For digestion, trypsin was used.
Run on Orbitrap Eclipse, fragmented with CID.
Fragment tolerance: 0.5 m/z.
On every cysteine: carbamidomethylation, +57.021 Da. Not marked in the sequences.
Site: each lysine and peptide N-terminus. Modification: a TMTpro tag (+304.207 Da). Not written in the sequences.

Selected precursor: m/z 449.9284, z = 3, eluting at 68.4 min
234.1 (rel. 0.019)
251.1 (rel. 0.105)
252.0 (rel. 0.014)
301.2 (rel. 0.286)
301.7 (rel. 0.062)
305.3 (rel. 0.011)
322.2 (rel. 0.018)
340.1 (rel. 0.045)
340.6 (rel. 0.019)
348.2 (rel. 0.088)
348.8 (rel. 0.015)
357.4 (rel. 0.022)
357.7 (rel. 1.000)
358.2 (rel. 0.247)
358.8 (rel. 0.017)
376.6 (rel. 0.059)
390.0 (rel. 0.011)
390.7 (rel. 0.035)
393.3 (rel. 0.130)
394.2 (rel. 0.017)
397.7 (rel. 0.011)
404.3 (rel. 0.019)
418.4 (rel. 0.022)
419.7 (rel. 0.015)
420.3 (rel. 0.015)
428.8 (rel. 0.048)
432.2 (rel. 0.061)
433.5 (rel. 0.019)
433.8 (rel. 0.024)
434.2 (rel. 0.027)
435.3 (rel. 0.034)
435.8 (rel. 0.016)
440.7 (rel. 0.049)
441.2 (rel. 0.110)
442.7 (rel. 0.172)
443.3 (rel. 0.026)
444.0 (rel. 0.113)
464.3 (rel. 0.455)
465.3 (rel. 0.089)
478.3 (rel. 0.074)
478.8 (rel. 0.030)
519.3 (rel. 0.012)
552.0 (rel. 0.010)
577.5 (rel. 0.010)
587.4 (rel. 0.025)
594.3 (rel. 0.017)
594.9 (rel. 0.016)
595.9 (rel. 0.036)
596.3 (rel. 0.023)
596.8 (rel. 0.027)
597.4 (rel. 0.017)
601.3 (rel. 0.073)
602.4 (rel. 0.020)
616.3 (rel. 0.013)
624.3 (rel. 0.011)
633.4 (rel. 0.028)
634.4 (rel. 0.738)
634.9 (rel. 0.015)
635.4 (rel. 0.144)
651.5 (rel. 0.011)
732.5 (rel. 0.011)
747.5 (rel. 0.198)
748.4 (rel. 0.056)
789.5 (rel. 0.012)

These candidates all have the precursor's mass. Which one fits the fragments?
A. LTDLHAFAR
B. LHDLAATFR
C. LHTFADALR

Result: A, LTDLHAFAR. Series b and y, matched ions: 13 for A, 6 for B and 5 for C.

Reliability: almost certain
Ion assignments:
301.2,y5²⁺
357.7,y6²⁺
393.3,y3
394.2,y3 iso1
418.4,b1
433.8,b5-H2O²⁺
442.7,b5²⁺
464.3,y4
465.3,y4 iso1
478.3,b6²⁺
587.4,b8²⁺
601.3,y5
602.4,y5 iso1
634.4,b3
747.5,b4
748.4,b4 iso1